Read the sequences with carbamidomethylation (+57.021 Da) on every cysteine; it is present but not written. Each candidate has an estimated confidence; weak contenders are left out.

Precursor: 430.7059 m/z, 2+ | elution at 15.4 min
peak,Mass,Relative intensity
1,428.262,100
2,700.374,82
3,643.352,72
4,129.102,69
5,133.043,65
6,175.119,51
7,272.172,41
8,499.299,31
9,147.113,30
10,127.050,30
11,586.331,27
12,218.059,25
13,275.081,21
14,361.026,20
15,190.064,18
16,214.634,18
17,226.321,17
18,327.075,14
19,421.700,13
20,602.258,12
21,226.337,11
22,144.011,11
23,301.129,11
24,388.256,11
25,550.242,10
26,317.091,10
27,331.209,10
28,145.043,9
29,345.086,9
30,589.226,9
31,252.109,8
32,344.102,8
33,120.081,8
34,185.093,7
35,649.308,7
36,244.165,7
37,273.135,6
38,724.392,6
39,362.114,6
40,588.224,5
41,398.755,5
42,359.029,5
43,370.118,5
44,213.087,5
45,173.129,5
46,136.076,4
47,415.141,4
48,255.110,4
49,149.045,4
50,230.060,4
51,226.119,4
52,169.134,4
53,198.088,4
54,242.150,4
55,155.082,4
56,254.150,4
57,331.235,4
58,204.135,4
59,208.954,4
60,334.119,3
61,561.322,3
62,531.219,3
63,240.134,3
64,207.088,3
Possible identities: {"CGGSAPGVR": "99%"}
Mods: only the fixed ones | Theoretical neutral mass: 859.3970 Da | Share of listed intensity explained: 55% | Backbone bonds with an ion: 7 of 8 | Measured neutral mass: 859.397 Da
Annotated peaks: 133.043 is a1, 155.082 is internal-PG, 175.119 is y1, 190.064 is a2, 214.634 is y4²⁺, 218.059 is b2, 226.119 is internal-APG, 254.150 is internal-PGV, 275.081 is b3, 331.209 is y3, 334.119 is a4, 344.102 is b4-H2O, 362.114 is b4, 415.141 is b5-H2O, 421.700 is parent-H2O²⁺, 428.262 is y4, 499.299 is y5, 586.331 is y6, 643.352 is y7, 700.374 is y8

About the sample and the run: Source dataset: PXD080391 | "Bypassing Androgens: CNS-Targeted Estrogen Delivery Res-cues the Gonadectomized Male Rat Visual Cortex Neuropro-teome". Sample organism: Rattus norvegicus. Sample details: strain: Brown Norway; material: visual cortex. The protein sample was treated with trypsin for digestion. Note that the instrument was Orbitrap Exploris 480.